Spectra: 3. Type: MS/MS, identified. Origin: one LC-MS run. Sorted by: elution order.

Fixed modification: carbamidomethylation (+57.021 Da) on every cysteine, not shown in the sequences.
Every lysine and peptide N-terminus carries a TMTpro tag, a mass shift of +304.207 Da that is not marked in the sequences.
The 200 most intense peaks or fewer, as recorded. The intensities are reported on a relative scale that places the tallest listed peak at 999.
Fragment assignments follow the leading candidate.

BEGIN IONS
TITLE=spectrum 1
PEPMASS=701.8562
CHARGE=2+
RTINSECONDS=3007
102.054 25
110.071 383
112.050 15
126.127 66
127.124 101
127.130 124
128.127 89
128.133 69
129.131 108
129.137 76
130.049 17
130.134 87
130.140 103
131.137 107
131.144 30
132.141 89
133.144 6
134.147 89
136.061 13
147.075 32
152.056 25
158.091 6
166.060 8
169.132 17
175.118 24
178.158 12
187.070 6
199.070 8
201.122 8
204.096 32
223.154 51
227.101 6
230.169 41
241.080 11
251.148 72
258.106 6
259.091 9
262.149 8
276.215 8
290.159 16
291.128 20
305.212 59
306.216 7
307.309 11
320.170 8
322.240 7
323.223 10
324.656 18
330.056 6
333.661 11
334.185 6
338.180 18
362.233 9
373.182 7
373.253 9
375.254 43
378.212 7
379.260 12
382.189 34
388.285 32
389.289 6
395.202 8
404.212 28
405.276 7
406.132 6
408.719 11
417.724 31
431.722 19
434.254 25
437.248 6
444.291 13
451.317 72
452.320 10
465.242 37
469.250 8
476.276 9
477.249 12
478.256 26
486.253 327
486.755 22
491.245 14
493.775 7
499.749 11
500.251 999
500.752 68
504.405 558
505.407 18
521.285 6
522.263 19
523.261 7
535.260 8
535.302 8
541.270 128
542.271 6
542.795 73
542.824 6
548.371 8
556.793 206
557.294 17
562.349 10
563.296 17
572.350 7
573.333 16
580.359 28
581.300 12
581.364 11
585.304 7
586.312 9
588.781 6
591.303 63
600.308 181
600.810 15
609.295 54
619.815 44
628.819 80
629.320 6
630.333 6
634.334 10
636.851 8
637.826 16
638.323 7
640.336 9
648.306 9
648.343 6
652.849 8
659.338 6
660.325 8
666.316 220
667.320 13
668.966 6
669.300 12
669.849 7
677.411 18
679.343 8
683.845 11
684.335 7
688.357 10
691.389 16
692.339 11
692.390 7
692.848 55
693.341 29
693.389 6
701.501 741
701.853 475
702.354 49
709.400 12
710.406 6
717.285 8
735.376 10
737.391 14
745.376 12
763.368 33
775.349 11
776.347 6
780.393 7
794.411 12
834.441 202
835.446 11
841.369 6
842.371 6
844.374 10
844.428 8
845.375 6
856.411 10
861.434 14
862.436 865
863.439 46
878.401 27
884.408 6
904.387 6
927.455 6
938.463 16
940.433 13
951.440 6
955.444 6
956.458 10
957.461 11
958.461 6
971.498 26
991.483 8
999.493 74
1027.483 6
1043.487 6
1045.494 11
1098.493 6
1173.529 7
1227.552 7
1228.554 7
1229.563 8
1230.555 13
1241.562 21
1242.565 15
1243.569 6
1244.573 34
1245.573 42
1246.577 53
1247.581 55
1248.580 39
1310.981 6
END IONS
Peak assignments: 147.075: y1, 204.096: y2, 291.128: y3, 404.212: y4, 541.270: y5, 640.336: y6, 737.391: y7, 794.411: y8, 938.463: y10, 465.242: b1, 522.263: b2, 609.295: b3, 666.316: b4, 763.368: b5, 862.436: b6, 999.493: b7, 500.251: b7(2+), 556.793: b8(2+), 600.308: b9(2+), 628.819: b10(2+), 187.070: y2-NH3, 648.306: b4-H2O, 844.428: b6-H2O, 491.245: b7-H2O(2+), 591.303: b9-H2O(2+), 619.815: b10-H2O(2+), 437.248: a1, 581.300: a3, 638.323: a4, 735.376: a5, 834.441: a6, 971.498: a7, 692.848: precursor-H2O(2+), 693.341: precursor-NH3(2+), 701.853: precursor(2+), 201.122: int(IS), 223.154: int(HI-CO), 251.148: int(HI), 320.170: int(HIS-H2O), 334.185: int(PVH), 338.180: int(HIS), 395.202: int(HISG), 110.071: imm(H), 305.212: whole tag, 126.127: tag reporter, 127.124: tag reporter, 127.130: tag reporter, 128.127: tag reporter, 128.133: tag reporter, 129.131: tag reporter, 129.137: tag reporter, 130.134: tag reporter, 130.140: tag reporter, 131.137: tag reporter, 131.144: tag reporter, 132.141: tag reporter, 133.144: tag reporter, 134.147: tag reporter, 306.216: whole tag isotope, 500.752: b7(2+) isotope, 542.271: y5 isotope, 557.294: b8(2+) isotope, 600.810: b9(2+) isotope, 629.320: b10(2+) isotope, 667.320: b4 isotope, 702.354: precursor(2+) isotope, 835.446: a6 isotope, 863.439: b6 isotope
Proposed peptides:
- CGSGPVHISGQ | 0.99
Bond coverage: 10 of 10
Specificity: one end was not made by the enzyme
Order not shown by the fragments: none

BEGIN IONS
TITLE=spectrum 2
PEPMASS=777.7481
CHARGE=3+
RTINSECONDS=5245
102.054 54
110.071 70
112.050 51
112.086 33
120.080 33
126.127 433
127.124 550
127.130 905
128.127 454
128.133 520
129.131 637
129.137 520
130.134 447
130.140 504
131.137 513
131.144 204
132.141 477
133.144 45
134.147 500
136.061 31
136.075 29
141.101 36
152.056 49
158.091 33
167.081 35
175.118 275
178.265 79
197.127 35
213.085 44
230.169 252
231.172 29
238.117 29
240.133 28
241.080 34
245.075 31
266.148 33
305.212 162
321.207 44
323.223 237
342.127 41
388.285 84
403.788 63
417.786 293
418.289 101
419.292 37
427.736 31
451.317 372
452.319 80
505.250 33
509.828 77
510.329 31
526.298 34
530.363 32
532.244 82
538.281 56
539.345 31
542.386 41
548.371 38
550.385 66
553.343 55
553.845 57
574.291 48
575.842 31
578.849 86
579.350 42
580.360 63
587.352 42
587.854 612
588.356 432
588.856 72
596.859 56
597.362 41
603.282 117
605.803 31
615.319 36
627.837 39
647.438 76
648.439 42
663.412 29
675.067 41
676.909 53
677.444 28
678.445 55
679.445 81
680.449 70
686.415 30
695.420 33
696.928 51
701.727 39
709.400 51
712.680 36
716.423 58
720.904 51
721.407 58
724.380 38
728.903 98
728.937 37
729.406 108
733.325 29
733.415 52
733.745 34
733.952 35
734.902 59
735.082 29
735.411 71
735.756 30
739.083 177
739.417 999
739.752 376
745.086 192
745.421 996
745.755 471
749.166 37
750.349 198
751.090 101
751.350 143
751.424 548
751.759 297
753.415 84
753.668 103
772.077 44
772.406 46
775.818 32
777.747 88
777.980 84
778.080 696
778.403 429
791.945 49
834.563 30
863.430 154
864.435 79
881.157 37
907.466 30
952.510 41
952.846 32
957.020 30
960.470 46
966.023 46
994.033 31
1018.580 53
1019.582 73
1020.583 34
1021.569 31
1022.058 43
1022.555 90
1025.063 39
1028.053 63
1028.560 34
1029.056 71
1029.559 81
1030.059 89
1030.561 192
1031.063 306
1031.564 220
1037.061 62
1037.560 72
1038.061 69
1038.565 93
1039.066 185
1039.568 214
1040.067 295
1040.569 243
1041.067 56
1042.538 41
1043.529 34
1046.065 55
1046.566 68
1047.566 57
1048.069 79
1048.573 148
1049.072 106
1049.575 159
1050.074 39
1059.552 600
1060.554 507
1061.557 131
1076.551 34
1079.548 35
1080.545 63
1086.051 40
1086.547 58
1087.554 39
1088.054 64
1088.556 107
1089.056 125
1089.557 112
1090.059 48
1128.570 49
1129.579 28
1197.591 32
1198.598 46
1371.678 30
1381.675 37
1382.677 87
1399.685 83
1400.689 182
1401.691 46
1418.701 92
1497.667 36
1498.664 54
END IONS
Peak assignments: 175.118: y1, 238.117: y4(2+), 532.244: y5, 603.282: y6, 750.349: y7, 863.430: y8, 1059.552: y10, 1497.667: y14, 834.563: b2, 417.786: b2(2+), 509.828: b4(2+), 553.343: b5(2+), 734.902: b8(2+), 158.091: y1-NH3, 733.325: y7-NH3, 1128.570: y11-H3PO4, 1399.685: y14-H3PO4, 587.854: b6-H3PO4(2+), 627.837: b6-H2O(2+), 745.086: precursor-H3PO4(3+), 772.077: precursor-NH3(3+), 777.747: precursor(3+), 112.086: imm(R-NH3), 120.080: imm(F), 305.212: whole tag, 126.127: tag reporter, 127.124: tag reporter, 127.130: tag reporter, 128.127: tag reporter, 128.133: tag reporter, 129.131: tag reporter, 129.137: tag reporter, 130.134: tag reporter, 130.140: tag reporter, 131.137: tag reporter, 131.144: tag reporter, 132.141: tag reporter, 133.144: tag reporter, 134.147: tag reporter, 418.289: b2(2+) isotope, 510.329: b4(2+) isotope, 553.845: b5(2+) isotope, 588.356: b6-H3PO4(2+) isotope, 588.856: b6-H3PO4(2+) 2nd isotope, 751.350: y7 isotope, 772.406: precursor-NH3(3+) isotope, 864.435: y8 isotope, 1060.554: y10 isotope, 1061.557: y10 2nd isotope, 1129.579: y11-H3PO4 isotope, 1498.664: y14 isotope
Proposed peptides:
- PKPSSS[+79.9663]PVIFAGGQDR | 0.98
Bond coverage: 10 of 15
Order not shown by the fragments: P1-K2, P3-S4, P7-V8, G13-D15

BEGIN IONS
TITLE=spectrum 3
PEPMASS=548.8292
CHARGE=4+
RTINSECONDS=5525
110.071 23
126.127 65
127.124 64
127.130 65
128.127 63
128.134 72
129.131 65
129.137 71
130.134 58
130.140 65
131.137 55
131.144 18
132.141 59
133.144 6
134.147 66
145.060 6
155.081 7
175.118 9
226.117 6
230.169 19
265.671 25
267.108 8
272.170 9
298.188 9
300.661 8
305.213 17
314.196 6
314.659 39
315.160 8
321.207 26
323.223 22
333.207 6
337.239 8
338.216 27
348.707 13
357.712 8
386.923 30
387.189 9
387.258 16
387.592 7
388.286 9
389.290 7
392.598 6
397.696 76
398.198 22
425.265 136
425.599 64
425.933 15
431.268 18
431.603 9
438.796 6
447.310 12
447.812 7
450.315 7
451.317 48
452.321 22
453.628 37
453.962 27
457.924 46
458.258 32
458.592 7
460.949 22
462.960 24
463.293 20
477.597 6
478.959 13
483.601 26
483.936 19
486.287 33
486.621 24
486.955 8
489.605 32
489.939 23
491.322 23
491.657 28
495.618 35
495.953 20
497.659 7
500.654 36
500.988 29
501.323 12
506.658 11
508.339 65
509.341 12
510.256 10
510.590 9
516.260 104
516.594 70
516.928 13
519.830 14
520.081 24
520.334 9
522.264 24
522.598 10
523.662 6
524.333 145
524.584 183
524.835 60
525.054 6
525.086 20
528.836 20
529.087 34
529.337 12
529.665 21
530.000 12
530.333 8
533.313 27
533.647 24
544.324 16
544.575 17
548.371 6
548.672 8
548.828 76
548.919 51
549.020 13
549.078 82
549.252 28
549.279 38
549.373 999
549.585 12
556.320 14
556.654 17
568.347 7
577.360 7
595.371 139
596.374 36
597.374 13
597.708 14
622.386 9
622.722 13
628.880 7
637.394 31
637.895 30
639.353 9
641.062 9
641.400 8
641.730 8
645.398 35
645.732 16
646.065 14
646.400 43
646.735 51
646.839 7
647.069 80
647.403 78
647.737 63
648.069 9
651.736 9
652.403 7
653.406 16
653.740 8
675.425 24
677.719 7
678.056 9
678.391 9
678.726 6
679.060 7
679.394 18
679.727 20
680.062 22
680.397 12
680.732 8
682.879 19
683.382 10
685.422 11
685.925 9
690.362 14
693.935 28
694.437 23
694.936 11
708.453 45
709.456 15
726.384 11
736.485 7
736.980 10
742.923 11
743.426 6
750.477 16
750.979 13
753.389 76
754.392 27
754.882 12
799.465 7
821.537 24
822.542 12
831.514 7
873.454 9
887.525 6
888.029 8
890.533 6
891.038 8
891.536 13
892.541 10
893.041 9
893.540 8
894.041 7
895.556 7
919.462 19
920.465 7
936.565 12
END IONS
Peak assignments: 451.317: y1, 508.339: y2, 595.371: y3, 298.188: y3(2+), 708.453: y4, 821.537: y5, 936.565: y6, 447.310: b2(2+), 457.924: b6(3+), 742.923: b7(2+), 495.618: b7(3+), 799.465: b8(2+), 533.313: b8(3+), 577.360: y3-H2O, 438.796: b2-NH3(2+), 637.394: b6-H3PO4(2+), 693.935: b7-H3PO4(2+), 750.477: b8-H3PO4(2+), 524.333: precursor-H3PO4(4+), 544.324: precursor-H2O(4+), 544.575: precursor-NH3(4+), 548.828: precursor(4+), 305.213: whole tag, 126.127: tag reporter, 127.124: tag reporter, 127.130: tag reporter, 128.127: tag reporter, 128.134: tag reporter, 129.131: tag reporter, 129.137: tag reporter, 130.134: tag reporter, 130.140: tag reporter, 131.137: tag reporter, 131.144: tag reporter, 132.141: tag reporter, 133.144: tag reporter, 134.147: tag reporter, 447.812: b2(2+) isotope, 452.321: y1 isotope, 458.258: b6(3+) isotope, 458.592: b6(3+) 2nd isotope, 495.953: b7(3+) isotope, 509.341: y2 isotope, 524.584: precursor-H3PO4(4+) isotope, 524.835: precursor-H3PO4(4+) 2nd isotope, 525.086: precursor-H3PO4(4+) 3rd isotope, 533.647: b8(3+) isotope, 549.078: precursor(4+) isotope, 596.374: y3 isotope, 597.374: y3 2nd isotope, 637.895: b6-H3PO4(2+) isotope, 694.437: b7-H3PO4(2+) isotope, 694.936: b7-H3PO4(2+) 2nd isotope, 709.456: y4 isotope, 743.426: b7(2+) isotope, 750.979: b8-H3PO4(2+) isotope, 822.542: y5 isotope
Proposed peptides:
- KRPVS[+79.9663]DLLSGK | 0.95
Bond coverage: 7 of 10
Order not shown by the fragments: K1-R2, P3-S5

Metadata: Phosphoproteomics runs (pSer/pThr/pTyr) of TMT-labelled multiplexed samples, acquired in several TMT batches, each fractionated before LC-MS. Sample conditions: fraction: 1. For digestion, trypsin was used. How were the ions fragmented? By HCD.